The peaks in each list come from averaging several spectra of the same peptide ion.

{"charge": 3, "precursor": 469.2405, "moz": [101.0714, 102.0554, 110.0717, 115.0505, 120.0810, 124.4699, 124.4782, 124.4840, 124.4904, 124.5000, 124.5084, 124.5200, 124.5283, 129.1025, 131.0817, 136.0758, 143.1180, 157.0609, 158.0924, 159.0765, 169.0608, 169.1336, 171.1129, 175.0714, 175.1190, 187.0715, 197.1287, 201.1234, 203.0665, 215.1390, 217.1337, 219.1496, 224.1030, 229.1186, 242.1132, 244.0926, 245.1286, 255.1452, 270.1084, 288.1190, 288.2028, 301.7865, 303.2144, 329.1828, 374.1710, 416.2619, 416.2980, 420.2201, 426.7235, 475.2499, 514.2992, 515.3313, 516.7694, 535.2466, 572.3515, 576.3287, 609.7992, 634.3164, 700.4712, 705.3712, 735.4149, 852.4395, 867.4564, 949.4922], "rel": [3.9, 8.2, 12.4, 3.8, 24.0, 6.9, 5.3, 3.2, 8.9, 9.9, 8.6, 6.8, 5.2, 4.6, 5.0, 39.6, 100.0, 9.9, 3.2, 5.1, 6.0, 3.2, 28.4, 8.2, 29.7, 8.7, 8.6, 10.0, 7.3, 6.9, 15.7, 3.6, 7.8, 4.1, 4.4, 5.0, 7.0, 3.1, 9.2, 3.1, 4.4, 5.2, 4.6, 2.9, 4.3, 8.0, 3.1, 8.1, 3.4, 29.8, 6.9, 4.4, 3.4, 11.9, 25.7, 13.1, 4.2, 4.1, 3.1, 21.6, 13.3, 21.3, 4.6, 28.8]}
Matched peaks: 101.0714 -> imm Q, 120.0810 -> imm F, 158.0924 -> y1-NH3, 175.1190 -> y1, 420.2201 -> y4, 535.2466 -> y5, 634.3164 -> y6
Peptide: SNQPVVFVDSTGR
Conf.: strong, 90%
Other candidates: nothing close
Modifications: none; Matched intensity: 12%; Bonds covered: 4 of 12

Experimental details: The sample derives from Escherichia coli. Peptide fragmentation: HCD.